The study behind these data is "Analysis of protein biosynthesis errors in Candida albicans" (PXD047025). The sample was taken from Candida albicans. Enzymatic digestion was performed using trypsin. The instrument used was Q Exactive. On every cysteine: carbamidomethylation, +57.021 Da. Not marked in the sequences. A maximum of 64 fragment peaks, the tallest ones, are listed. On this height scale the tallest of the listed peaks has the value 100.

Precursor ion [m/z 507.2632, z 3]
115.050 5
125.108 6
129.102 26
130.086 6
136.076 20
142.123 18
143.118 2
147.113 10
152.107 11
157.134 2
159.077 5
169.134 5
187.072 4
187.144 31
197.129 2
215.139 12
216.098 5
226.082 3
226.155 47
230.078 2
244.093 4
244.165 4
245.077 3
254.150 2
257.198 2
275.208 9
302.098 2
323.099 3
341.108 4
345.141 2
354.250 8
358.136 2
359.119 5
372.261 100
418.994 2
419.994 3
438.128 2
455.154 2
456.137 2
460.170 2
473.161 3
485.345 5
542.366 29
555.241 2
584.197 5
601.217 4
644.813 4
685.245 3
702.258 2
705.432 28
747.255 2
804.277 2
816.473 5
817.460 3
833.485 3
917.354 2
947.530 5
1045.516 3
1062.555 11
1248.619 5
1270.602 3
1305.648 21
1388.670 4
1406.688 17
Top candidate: LTGGEDNQYGIPKK
P(correct): 0.99
Mods: none
Elemental formula: C66H106N18O23
Monoisotopic mass: 1518.7678 Da
Matched intensity: 83%
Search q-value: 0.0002
From protein: Small ribosomal subunit protein RACK1 (ASC1, P83774)
Protein positions: 47-60
Organism: Candida albicans
Measured neutral mass: 1518.768 Da
Assigned peaks: 372.261 -> y3; 226.155 -> int. PK; 187.144 -> a2; 542.366 -> y5; 705.432 -> y6; 129.102 -> y1-18; 1305.648 -> y12; 136.076 -> immonium Y; 1406.688 -> y13; 215.139 -> b2; 1062.555 -> y9; 147.113 -> y1; 275.208 -> y2; 354.250 -> y3-18; 130.086 -> y1-17; 485.345 -> y4; 1248.619 -> y11; 947.530 -> y8; 216.098 -> int. TGG; 359.119 -> int. EDN; 159.077 -> int. TG; 115.050 -> int. GG; 187.072 -> int. GE; 341.108 -> int. EDN-18; 244.165 -> a3; 244.093 -> int. GGE; 1388.670 -> y13-18; 644.813 -> y12-17^2; 833.485 -> y7; 245.077 -> int. ED; 226.082 -> int. GGE-18; 555.241 -> b6-18; 197.129 -> b2-18; 345.141 -> int. TGGE; 257.198 -> y2-18; 302.098 -> int. GED; 230.078 -> int. DN; 358.136 -> int. DNQ; 254.150 -> b3-18